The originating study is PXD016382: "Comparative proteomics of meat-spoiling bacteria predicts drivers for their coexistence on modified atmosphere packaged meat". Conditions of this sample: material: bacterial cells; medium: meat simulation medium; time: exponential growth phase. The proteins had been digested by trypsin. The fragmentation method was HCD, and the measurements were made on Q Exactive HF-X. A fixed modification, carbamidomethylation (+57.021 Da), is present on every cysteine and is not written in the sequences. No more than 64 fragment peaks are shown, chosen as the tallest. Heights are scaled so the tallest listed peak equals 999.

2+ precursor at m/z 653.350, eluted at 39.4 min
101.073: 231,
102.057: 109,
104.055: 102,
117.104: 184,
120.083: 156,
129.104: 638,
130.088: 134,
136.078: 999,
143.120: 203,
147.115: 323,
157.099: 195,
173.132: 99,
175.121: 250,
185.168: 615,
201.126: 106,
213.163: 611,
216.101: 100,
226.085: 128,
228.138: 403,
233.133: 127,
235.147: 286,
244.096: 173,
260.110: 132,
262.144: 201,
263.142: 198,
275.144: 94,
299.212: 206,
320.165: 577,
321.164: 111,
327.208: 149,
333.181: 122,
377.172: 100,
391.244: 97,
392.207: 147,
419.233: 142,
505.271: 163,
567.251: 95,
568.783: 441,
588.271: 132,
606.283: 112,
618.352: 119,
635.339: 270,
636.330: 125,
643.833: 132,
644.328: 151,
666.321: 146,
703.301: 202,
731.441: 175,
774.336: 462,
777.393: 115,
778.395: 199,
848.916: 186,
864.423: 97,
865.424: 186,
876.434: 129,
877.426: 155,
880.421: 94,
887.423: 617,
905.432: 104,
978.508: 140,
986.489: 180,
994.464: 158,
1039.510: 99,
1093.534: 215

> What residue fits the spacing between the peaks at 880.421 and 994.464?
Measured gap 114.043 versus residue mass 114.043: a match to asparagine (N).

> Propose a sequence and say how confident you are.
1. IVVNDVVM(ox)TN(deam)GK: 85%
2. anything else: 15%

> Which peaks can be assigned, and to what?
imm(M) at 104.055; y1-H2O at 129.104; y1-NH3 at 130.088; y1 at 147.115; a2 at 185.168; b2 at 213.163; y5 at 567.251; y6 at 666.321; y8 at 880.421; y9 at 994.464; y10 at 1093.534

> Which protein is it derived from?
Pseudouridine synthase (BTBSAS_80008, A0A1D2L4C4, Brochothrix thermosphacta), residues 27 to 38.

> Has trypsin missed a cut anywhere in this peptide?
No missed cleavages.

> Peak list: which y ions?
y1, y5, y6, y8, y9 and y10.

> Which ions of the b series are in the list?
b2.